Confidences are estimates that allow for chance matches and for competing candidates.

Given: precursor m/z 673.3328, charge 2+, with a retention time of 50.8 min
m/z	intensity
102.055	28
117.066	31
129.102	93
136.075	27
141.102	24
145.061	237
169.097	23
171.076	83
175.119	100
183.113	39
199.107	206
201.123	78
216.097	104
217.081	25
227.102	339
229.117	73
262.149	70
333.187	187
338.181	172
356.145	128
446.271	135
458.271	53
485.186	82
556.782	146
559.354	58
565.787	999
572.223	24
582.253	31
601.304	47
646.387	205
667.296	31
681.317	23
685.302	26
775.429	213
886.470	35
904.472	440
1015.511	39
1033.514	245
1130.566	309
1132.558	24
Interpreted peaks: imm. E (102.06), a2 (117.07), internal AP-CO (141.10), b2 (145.06), internal AP (169.10), y1 (175.12), internal SL-H2O (183.11), internal PE-CO (199.11), internal SL (201.12), b3 (216.10), internal ES (217.08), internal PE (227.10), y2 (262.15), y3 (333.19), internal PEE (356.15), y4 (446.27), internal PEEE (485.19), y10-H2O++ (556.78), y5 (559.35), y10++ (565.79), internal PEEES (572.22), y11++ (601.30), y6 (646.39), internal PEEESL (685.30), y7 (775.43), y8 (904.47), y9-H2O (1015.51), y9 (1033.51), y10 (1130.57)
Leading candidate: SGAPEEESLIASR
Assignment confidence: near certain
Mods: none
Molecular formula: C55H92N16O23
Explained intensity: 88%
Backbone bonds with an ion: 11 of 12
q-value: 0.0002
Neutral mass: 1344.651 Da

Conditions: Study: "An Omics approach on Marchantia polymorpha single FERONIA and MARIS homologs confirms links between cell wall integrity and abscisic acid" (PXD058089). The sample is from Marchantia polymorpha. Sample details: run type: fraction series; material: thallus with rhizoids; pooled conditions: Tak-1, Tak-2, Mpfer-1, Mpmri-1; extract: strong cation exchange fractionation; fraction: SCX fraction 5. Proteolysis was carried out with trypsin. Peptides were fragmented with HCD and the spectra were recorded on Q Exactive Plus.